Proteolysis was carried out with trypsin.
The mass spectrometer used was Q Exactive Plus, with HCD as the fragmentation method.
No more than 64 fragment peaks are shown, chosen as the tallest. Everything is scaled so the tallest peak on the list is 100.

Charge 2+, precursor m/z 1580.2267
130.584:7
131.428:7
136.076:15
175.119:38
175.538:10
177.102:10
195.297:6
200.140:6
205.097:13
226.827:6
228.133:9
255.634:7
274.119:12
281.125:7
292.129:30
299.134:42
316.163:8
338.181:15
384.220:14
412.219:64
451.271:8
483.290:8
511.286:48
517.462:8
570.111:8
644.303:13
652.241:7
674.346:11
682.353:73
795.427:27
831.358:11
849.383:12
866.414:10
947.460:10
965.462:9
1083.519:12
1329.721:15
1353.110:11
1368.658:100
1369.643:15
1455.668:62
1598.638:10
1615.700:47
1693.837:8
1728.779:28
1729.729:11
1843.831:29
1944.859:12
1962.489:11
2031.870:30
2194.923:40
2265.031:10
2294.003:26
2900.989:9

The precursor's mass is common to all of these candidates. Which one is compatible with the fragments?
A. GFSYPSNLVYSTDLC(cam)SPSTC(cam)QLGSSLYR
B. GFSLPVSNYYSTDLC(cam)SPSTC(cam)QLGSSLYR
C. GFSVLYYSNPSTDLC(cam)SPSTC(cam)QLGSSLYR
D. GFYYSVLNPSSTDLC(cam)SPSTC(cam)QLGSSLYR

Chosen: A (GFSYPSNLVYSTDLC(cam)SPSTC(cam)QLGSSLYR). Matched b and y ions by option: 18 for A, 15 for B, 14 for C and 13 for D.

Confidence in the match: near certain
Peak identities:
m/z 1368.658: y12
m/z 682.353: y6
m/z 412.219: internal PSNL
m/z 1455.668: y13
m/z 511.286: internal PSNLV
m/z 1615.700: y14
m/z 299.134: internal PSN
m/z 2194.923: y19
m/z 175.119: y1
m/z 2031.870: y18
m/z 292.129: b3
m/z 1843.831: y16
m/z 1728.779: y15
m/z 795.427: y7
m/z 2294.003: y20
m/z 136.076: imm Y
m/z 338.181: y2
m/z 205.097: b2
m/z 849.383: b8-NH3
m/z 1083.519: y9
m/z 274.119: b3-H2O
m/z 1944.859: y17
m/z 674.346: internal PSNLVY
m/z 1353.110: y24^2
m/z 866.414: b8
m/z 947.460: b9-H2O
m/z 177.102: a2
m/z 228.133: internal NL
m/z 965.462: b9
m/z 451.271: y3
m/z 281.125: internal PSN-H2O
m/z 200.140: internal NL-CO